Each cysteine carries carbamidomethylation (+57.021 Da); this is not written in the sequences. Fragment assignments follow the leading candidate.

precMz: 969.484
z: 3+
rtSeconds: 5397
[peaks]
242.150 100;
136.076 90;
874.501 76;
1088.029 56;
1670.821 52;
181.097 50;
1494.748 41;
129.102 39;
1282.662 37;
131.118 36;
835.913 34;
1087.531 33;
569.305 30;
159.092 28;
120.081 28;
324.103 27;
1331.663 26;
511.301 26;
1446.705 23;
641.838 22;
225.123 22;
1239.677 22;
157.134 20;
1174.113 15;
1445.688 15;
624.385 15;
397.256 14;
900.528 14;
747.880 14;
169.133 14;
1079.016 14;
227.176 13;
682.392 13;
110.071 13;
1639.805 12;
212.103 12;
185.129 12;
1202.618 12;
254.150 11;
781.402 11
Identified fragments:
397.256,y3
511.301,y4
624.385,y5
900.528,y7
1331.663,y11
1445.688,y12
1670.821,y14
835.913,y14 2+
1087.531,y19 2+
242.150,b2
129.102,y1-H2O
1079.016,y19-NH3 2+
225.123,b2-NH3
227.176,II internal
254.150,PVG internal
110.071,imm(H)
120.081,imm(F)
136.076,imm(Y)
159.092,imm(W)
1088.029,y19 2+ 13C
Possible identities: {"IQWTGFPVGYSPQNSNDDYIINHLK": "90%"}
PTMs: none | Calculated monoisotopic mass: 2905.4035 Da | Bonds covered: 9 of 24 | Protein match: Transmembrane 9 superfamily member (LOC101253394, A0A3Q7HDP2) | Protein positions: 151-175

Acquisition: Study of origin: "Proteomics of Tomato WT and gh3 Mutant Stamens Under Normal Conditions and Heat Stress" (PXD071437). Taxon: Solanum lycopersicum. Recorded for this sample: strain: Micro-Tom; material: stamens from 10 mm floral buds. Digestion protease: trypsin. Mass spectrometer used: Q Exactive.